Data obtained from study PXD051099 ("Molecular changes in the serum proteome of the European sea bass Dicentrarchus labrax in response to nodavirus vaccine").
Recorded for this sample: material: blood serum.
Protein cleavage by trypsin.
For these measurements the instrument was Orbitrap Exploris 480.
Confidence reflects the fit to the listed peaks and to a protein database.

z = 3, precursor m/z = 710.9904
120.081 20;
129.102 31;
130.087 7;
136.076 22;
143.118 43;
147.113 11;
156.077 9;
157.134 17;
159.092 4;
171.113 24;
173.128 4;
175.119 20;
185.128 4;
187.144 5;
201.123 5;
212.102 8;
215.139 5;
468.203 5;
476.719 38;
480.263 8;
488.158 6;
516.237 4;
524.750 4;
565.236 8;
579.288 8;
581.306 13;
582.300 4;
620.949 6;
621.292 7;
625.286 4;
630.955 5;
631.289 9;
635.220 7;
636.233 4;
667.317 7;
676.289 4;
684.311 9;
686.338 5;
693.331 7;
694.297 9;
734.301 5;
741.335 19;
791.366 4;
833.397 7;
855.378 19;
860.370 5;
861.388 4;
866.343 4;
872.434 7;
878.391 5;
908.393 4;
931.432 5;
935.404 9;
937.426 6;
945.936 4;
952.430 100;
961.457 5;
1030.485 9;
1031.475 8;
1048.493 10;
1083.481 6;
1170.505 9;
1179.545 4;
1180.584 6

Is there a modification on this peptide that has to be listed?
Yes, modified as follows: carbamidomethylation on C13.

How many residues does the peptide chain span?
18 residues in total.

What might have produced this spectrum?
AVEEKEFQSMPNC(+57.02)TSAFR
Confidence: confident

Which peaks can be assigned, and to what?
120.081 F immonium, 143.118 a2, 171.113 b2, 175.119 y1, 212.102 int PN, 468.203 y8-17^2+, 476.719 y8^2+, 480.263 y4, 516.237 b9-17^2+, 524.750 b9^2+, 581.306 y5, 686.338 b6, 741.335 y6, 833.397 b7, 855.378 y7, 935.404 y8-17, 952.430 y8, 961.457 b8, 1030.485 b9-18, 1031.475 b9-17, 1048.493 b9, 1083.481 y9, 1170.505 y10, 1179.545 b10

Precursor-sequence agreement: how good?
Calc. m/z 710.9910, error -0.8 ppm.